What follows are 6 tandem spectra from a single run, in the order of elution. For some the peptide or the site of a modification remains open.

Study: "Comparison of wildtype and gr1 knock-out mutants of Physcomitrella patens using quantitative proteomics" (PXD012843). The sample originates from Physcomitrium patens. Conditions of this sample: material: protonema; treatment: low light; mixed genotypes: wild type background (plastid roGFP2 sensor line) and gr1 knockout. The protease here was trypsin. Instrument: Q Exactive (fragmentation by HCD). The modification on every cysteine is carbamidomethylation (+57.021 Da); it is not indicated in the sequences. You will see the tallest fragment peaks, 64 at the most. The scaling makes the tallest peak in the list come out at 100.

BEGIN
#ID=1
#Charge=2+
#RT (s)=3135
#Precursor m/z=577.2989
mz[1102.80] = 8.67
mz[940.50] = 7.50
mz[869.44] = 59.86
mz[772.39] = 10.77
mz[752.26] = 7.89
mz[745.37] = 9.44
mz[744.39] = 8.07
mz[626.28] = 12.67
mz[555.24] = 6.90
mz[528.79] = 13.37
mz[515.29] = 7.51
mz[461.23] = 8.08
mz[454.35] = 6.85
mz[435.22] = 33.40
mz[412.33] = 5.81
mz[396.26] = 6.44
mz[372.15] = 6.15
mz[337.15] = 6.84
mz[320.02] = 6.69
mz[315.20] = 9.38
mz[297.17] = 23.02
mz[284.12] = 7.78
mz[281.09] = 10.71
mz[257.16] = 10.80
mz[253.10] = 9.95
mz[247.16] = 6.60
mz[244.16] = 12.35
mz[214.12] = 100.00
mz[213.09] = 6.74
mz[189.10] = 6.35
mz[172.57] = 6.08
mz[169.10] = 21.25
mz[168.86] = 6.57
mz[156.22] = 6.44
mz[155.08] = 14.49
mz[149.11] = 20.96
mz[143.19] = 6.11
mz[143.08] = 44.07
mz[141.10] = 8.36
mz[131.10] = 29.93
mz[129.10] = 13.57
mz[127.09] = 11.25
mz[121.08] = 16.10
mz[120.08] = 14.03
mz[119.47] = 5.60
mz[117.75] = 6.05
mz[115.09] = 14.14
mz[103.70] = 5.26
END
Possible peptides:
1. AAAAPDAAAEAPK (0.99)
Mods: none
Precursor error: +5.0 ppm
Identified fragments: 244.16 y2; 315.20 y3; 515.29 y5; 772.39 y8; 869.44 y9; 435.22 y9²⁺; 143.08 b2; 214.12 b3; 129.10 y1-H2O; 115.09 a2; 141.10 AP-CO internal; 169.10 AP internal; 213.09 PD internal; 284.12 APD internal; 555.24 PDAAAE internal

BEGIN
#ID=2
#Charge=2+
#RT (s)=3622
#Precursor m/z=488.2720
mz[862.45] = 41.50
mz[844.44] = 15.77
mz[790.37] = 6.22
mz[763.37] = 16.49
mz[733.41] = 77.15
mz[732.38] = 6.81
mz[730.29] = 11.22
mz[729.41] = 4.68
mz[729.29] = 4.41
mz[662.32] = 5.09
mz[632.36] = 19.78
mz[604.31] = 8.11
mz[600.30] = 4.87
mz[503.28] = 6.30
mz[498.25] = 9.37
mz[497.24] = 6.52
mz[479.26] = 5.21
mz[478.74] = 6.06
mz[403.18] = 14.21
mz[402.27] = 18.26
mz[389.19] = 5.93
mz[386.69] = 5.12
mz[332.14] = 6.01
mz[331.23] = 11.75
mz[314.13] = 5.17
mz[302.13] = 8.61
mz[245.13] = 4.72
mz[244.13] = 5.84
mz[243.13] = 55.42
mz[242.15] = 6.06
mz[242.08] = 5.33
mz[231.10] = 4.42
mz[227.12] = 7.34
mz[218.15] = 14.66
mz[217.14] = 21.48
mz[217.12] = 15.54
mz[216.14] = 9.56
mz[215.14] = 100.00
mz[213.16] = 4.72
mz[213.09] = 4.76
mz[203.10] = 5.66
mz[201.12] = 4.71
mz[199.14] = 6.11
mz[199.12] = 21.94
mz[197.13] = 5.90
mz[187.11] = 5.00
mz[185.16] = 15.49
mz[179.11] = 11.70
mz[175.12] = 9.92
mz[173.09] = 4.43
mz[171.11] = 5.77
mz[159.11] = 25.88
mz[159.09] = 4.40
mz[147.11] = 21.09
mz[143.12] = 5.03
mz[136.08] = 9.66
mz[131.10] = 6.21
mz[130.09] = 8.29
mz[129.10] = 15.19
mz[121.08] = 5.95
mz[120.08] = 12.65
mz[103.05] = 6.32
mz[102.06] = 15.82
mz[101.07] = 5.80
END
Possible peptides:
1. IETTEALAK (0.99)
Mods: none
Precursor error: +1.0 ppm
Identified fragments: 147.11 y1; 218.15 y2; 331.23 y3; 402.27 y4; 632.36 y6; 733.41 y7; 862.45 y8; 243.13 b2; 129.10 y1-H2O; 130.09 y1-NH3; 201.12 y2-NH3; 844.44 y8-H2O; 215.14 a2; 203.10 TT internal; 213.09 ET-H2O internal; 231.10 ET internal; 302.13 TEA internal; 314.13 ETT-H2O internal; 332.14 ETT internal; 403.18 TTEA internal; 102.06 imm E

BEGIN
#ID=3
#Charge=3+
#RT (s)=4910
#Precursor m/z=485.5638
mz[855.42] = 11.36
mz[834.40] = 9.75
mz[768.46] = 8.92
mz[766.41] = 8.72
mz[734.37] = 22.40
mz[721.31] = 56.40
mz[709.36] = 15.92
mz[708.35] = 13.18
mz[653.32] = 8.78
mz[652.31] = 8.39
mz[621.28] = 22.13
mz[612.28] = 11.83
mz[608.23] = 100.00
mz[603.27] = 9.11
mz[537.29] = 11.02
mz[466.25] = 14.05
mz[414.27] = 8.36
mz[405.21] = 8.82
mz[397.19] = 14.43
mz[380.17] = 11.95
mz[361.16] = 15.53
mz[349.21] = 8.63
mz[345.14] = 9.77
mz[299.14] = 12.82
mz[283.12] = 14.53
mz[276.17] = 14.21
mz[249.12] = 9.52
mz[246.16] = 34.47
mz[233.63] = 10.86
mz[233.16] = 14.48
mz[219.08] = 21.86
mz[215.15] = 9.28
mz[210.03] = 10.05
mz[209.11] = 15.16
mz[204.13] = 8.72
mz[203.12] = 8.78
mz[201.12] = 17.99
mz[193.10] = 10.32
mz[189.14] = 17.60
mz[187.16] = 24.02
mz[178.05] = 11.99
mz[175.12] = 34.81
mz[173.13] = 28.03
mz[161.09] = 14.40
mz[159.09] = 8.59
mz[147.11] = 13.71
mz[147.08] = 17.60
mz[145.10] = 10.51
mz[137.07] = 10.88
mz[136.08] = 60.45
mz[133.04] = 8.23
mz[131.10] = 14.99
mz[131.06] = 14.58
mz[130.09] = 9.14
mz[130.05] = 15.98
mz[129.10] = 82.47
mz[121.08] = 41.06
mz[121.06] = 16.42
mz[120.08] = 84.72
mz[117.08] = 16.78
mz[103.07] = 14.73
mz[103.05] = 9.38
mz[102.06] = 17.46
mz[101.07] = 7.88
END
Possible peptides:
1. EM[+15.9949]AYIPLDEETK (0.35)
Identified fragments: 147.11 y1; 621.28 y5; 734.37 y6; 721.31 b6; 834.40 b7; 129.10 y1-H2O; 130.09 y1-NH3; 603.27 y5-H2O; 102.06 a1; 136.08 imm Y

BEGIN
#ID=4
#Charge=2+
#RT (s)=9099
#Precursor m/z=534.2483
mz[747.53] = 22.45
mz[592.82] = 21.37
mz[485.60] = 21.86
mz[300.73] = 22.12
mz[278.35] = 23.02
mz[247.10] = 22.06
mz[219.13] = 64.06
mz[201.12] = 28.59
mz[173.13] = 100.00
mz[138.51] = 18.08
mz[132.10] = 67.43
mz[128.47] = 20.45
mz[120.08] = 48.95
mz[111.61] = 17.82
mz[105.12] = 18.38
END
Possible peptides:
1. SIEDQFESI (0.90)
Mods: none
Precursor error: +0.2 ppm
Identified fragments: 132.10 y1; 219.13 y2; 201.12 b2; 173.13 a2; 120.08 imm F

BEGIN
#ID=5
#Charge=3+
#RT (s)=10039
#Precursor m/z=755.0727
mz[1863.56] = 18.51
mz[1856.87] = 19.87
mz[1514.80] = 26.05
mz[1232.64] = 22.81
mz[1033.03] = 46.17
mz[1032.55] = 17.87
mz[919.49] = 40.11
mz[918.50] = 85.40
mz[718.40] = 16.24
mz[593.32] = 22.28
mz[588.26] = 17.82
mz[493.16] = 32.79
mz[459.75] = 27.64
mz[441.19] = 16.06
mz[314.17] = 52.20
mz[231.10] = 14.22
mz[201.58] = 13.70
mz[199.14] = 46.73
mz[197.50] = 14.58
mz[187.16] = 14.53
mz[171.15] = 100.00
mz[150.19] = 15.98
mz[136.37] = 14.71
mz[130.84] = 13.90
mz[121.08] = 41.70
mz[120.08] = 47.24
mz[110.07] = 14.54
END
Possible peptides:
1. VVDLGGAHPSVAELPLDDFLAK (0.90)
Mods: none
Precursor error: +2.9 ppm
Identified fragments: 593.32 y5; 918.50 y8; 459.75 y8²⁺; 1514.80 y14; 1033.03 y20²⁺; 199.14 b2; 314.17 b3; 1032.55 b11; 1232.64 b13; 171.15 a2; 441.19 PLDD internal; 110.07 imm H; 120.08 imm F

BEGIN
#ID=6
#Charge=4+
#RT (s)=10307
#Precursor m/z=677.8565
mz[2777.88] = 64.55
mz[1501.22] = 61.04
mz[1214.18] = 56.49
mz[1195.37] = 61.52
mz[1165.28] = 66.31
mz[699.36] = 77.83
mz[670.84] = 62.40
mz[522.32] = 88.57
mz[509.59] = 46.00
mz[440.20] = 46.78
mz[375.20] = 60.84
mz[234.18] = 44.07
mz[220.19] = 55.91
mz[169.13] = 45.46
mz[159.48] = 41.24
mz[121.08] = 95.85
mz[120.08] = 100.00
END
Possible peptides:
1. IFNVLGEPVDNLGPVDASTTFPIHR (0.60)
Identified fragments: 522.32 y4; 670.84 y12²⁺; 699.36 y13²⁺; 375.20 b3; 120.08 imm F